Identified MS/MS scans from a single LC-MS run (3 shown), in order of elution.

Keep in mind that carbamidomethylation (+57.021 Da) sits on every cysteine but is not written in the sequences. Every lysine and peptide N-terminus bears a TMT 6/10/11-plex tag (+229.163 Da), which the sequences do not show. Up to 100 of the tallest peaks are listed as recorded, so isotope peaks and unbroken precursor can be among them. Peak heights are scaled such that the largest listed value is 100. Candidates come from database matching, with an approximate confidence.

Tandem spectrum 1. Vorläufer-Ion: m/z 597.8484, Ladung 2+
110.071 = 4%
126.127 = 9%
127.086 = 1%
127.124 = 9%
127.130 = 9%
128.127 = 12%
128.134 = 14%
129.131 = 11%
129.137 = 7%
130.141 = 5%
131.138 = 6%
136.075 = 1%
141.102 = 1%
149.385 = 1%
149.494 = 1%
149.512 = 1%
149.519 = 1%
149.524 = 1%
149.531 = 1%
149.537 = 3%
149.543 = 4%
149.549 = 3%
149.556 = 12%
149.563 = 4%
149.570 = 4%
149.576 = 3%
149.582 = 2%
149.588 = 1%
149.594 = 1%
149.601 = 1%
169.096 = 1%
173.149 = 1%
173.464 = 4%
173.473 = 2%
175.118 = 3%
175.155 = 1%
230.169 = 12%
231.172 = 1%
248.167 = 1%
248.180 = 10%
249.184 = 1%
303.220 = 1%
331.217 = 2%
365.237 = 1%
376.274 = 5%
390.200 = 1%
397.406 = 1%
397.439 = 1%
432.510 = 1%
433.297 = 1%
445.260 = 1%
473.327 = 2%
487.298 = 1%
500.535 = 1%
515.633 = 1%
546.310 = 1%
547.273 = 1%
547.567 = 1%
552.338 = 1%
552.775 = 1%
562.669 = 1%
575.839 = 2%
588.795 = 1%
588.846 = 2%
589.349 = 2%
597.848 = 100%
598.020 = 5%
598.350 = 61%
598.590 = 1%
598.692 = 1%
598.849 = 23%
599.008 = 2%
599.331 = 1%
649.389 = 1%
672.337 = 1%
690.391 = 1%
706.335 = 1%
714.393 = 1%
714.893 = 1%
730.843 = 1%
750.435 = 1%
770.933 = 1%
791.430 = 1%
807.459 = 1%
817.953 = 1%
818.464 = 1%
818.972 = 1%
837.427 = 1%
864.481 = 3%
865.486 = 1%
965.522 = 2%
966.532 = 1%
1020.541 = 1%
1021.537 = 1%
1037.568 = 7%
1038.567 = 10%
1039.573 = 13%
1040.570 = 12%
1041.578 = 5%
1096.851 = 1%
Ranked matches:
1. TGGTCLK (90%)
Mods: only the fixed ones
Peak assignments:
reporter 126.127
reporter 127.124
reporter 127.130
reporter 128.127
reporter 128.134
reporter 129.131
reporter 129.137
reporter 130.141
reporter 131.138
cleaved tag 230.169
cleaved tag isotope 231.172
a1+ 303.220
b1+ 331.217
y1+ 376.274
b3+ 445.260
b4+ 546.310
precursor-H2O++ 588.846
precursor-H2O++ isotope 589.349
precursor++ 597.848
precursor++ isotope 598.350
precursor++ 2nd isotope 598.849
y3+ 649.389
b5+ 706.335
y4+ 750.435
y5+ 807.459
y6+ 864.481
y6+ isotope 865.486

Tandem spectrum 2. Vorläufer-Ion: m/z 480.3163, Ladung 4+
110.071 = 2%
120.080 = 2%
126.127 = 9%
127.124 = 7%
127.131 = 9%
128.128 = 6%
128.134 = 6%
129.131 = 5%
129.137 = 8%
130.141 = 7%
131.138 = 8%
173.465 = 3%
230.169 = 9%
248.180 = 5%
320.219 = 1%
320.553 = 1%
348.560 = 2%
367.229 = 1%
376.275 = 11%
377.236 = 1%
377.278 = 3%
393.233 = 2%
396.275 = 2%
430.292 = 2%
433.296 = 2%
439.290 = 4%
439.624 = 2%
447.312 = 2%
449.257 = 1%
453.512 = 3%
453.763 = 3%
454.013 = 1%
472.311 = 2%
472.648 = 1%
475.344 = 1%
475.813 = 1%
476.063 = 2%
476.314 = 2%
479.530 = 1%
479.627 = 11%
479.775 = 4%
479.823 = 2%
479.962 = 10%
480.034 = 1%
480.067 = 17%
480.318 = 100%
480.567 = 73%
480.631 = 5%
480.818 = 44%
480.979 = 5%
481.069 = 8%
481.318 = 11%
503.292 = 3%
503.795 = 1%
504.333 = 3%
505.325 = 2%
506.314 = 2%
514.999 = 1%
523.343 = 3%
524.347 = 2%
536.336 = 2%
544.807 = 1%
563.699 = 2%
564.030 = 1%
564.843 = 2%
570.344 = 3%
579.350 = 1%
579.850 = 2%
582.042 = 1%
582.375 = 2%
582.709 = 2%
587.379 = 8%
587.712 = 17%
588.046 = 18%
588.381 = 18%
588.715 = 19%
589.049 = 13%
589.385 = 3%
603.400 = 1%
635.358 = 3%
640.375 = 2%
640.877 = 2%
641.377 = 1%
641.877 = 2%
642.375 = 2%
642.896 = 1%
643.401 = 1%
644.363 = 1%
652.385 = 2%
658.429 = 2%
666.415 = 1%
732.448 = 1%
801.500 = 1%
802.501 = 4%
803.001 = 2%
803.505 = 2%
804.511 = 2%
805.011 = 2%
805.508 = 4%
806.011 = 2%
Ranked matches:
1. KLKEEVQK (99%)
Mods: only the fixed ones
Peak assignments:
reporter 126.127
reporter 127.124
reporter 127.131
reporter 128.128
reporter 128.134
reporter 129.131
reporter 129.137
reporter 130.141
reporter 131.138
cleaved tag 230.169
y1+ 376.275
y1+ isotope 377.278
b4+++ 396.275
b5+++ 439.290
b5+++ isotope 439.624
b6+++ 472.311
b6+++ isotope 472.648
precursor-H2O++++ 475.813
precursor-NH3++++ 476.063
precursor-NH3++++ isotope 476.314
precursor++++ 480.318
precursor++++ isotope 480.567
precursor++++ 2nd isotope 480.818
precursor++++ 3rd isotope 481.069
y2+ 504.333
b7+++ 514.999
y3+ 603.400
b5++ 658.429
y7++ 666.415
y4+ 732.448

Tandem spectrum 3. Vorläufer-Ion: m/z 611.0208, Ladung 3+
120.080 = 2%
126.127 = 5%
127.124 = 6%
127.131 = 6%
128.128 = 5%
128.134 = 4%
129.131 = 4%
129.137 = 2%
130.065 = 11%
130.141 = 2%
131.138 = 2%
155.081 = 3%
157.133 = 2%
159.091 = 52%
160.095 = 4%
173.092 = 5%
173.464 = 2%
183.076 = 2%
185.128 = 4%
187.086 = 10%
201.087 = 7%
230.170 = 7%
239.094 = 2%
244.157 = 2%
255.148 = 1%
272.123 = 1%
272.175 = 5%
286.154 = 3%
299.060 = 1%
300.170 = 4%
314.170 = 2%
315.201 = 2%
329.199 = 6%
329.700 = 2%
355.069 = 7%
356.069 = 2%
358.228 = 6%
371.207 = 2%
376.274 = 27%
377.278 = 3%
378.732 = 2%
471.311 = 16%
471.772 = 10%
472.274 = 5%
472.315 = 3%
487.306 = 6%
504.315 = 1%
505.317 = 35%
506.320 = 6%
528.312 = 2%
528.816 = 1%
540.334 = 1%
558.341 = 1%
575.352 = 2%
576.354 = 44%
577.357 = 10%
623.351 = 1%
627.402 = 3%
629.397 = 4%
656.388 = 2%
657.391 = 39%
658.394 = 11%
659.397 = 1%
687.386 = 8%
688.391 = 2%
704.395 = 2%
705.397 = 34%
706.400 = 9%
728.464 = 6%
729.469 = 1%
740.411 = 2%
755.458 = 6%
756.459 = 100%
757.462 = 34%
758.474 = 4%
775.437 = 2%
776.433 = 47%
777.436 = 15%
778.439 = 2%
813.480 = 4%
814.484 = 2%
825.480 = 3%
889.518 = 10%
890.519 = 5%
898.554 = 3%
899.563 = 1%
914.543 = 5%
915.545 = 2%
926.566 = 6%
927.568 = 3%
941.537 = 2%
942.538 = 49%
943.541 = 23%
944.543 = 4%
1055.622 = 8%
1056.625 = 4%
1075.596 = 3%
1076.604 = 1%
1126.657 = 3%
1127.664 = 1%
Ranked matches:
1. QLWVWLAEAEK (99%)
Mods: only the fixed ones
Peak assignments:
reporter 126.127
reporter 127.124
reporter 127.131
reporter 128.128
reporter 128.134
reporter 129.131
reporter 129.137
reporter 130.141
reporter 131.138
internal-LA-CO 157.133
immonium W 159.091
immonium W isotope 160.095
internal-AE-CO 173.092
internal-AE-H2O 183.076
internal-LA 185.128
internal-AE 201.087
cleaved tag 230.170
y2-H2O++ 244.157
internal-AEA 272.123
internal-LW-CO 272.175
internal-WV 286.154
internal-LW 300.170
internal-LAE 314.170
b1+ 358.228
internal-WLA 371.207
y1+ 376.274
y1+ isotope 377.278
b2+ 471.311
b2+ isotope 472.315
y2-H2O+ 487.306
y2+ 505.317
y2+ isotope 506.320
y3-H2O+ 558.341
y3+ 576.354
y3+ isotope 577.357
a3+ 629.397
b3+ 657.391
b3+ isotope 658.394
b3+ 2nd isotope 659.397
y4-H2O+ 687.386
y4-H2O+ isotope 688.391
y4+ 705.397
y4+ isotope 706.400
a4+ 728.464
a4+ isotope 729.469
b4+ 756.459
b4+ isotope 757.462
y5+ 776.433
y5+ isotope 777.436
y5+ 2nd isotope 778.439
y6+ 889.518
y6+ isotope 890.519
a5+ 914.543
a5+ isotope 915.545
b5+ 942.538
b5+ isotope 943.541
b5+ 2nd isotope 944.543
b6+ 1055.622
b6+ isotope 1056.625
y7+ 1075.596
y7+ isotope 1076.604
b7+ 1126.657
b7+ isotope 1127.664

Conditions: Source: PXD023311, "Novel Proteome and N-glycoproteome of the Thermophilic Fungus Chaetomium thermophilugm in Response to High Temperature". Sample origin: Thermochaetoides thermophila. Sample conditions: strain: CGMCC 3.17990; material: mycelium; medium: CCM medium; time: 3 days growth; temperature: 30, 50 and 55 °C mixed in one TMT set; fraction: 14. Cleaved with trypsin. MS instrument: Q Exactive Plus | fragmentation: HCD.